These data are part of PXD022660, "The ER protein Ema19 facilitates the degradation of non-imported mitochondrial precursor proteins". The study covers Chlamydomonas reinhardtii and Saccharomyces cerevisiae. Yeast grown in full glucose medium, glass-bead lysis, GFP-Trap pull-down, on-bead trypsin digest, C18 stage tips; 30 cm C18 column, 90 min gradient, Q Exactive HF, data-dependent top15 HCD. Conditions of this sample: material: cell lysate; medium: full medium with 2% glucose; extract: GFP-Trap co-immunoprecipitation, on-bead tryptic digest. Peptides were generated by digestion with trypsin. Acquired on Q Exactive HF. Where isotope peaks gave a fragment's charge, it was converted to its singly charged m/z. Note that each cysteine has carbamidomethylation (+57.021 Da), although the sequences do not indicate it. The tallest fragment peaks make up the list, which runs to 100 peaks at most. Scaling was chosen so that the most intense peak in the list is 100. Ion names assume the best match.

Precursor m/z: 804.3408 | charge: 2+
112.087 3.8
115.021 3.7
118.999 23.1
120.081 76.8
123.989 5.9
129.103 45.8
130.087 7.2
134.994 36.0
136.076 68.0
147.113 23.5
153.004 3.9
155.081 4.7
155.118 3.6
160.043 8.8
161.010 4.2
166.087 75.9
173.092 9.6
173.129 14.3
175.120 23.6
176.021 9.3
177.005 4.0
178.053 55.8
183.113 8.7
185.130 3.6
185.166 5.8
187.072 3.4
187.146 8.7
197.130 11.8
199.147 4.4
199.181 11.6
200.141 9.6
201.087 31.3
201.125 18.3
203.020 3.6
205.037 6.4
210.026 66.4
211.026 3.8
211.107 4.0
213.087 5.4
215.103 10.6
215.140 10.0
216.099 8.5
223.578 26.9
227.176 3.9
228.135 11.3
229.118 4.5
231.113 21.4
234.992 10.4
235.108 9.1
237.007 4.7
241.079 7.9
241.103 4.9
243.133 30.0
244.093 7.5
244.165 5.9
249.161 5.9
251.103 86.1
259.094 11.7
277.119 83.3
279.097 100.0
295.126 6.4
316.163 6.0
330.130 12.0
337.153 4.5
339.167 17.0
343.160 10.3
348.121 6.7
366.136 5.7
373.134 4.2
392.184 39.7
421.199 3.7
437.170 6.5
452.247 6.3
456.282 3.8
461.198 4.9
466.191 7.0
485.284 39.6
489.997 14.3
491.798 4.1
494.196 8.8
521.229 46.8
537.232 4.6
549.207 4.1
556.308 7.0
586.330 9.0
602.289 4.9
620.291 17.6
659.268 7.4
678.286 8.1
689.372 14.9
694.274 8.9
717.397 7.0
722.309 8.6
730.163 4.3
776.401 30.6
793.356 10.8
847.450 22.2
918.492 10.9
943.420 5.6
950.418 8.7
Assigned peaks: 120.08 F immonium, 136.08 Y immonium, 166.09 y1, 228.14 internal-VGA, 244.09 internal-GAD, 251.10 a2, 277.12 y2-H2O, 279.10 b2, 295.13 y2, 330.13 internal-AEE, 343.16 internal-VGAD, 392.18 b3, 437.17 internal-ADSY, 521.23 b4, 602.29 b5-H2O, 620.29 b5, 950.42 b9
Possible identities:
#1 DYIEVGADSYAEEF, probability 99%
Modified residues: none
Monoisotopic mass: 1606.6675 Da
Precursor error: -0.3 ppm
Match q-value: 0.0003
Protein: Tubulin alpha-3 chain (TUB3, P09734)
Position in protein: 432-445
Observed mass: 1606.667 Da